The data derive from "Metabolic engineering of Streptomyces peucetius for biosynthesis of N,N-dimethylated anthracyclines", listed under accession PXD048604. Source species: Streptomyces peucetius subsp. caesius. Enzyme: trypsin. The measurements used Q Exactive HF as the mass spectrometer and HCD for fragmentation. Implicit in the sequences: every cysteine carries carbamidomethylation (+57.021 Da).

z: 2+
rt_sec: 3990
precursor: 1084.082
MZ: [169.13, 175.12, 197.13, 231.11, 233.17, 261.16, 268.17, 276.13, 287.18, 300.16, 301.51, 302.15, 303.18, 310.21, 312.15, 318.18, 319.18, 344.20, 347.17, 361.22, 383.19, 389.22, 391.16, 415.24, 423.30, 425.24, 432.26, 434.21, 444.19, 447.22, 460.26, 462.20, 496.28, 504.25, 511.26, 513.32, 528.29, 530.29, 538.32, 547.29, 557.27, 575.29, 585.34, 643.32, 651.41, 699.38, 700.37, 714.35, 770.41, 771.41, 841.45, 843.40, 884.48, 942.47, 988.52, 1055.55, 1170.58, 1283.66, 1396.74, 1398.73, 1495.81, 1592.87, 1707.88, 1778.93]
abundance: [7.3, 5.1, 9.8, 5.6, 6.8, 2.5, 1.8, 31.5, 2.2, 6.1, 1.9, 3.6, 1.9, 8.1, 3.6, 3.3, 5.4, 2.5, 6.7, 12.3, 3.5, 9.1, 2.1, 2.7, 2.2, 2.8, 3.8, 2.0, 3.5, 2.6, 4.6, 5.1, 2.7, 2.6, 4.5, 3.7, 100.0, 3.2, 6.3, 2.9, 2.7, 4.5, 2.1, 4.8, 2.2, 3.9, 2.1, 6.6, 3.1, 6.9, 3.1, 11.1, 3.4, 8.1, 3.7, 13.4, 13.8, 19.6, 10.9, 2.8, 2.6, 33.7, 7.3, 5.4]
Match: AGFIADPVILDLVEADPQGAR [good, 90%]
Formula: C97H155N25O31
Calculated mass: 2166.1321 Da
Intensity explained: 84%
Backbone bonds with an ion: 16 of 20
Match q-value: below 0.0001
Taxon: Streptomyces peucetius
Observed mass: 2166.149 Da
Fragment assignments:
- 528.29: y5
- 1592.87: y15
- 276.13: b3
- 1283.66: y12
- 1170.58: y11
- 1055.55: y10
- 361.22: a4
- 843.40: y8
- 1396.74: y13
- 197.13: internal PV
- 389.22: b4
- 942.47: y9
- 310.21: internal PVI
- 169.13: internal PV-CO
- 1707.88: y16
- 771.41: b8
- 233.17: internal FI-CO
- 714.35: y7
- 538.32: internal PVILD
- 300.16: internal IAD
- 1778.93: y17
- 175.12: y1
- 643.32: y6
- 460.26: b5
- 575.29: b6
- 511.26: y5-NH3
- 432.26: a5
- 312.15: internal DPV
- 383.19: internal ADPV
- 884.48: b9
- 318.18: internal GFI
- 547.29: a6
- 425.24: internal DPVI
- 557.27: b6-H2O
- 1495.81: y14
- 447.22: internal FIAD
- 261.16: internal FI
- 423.30: internal PVIL
- 651.41: internal PVILDL
- 303.18: y3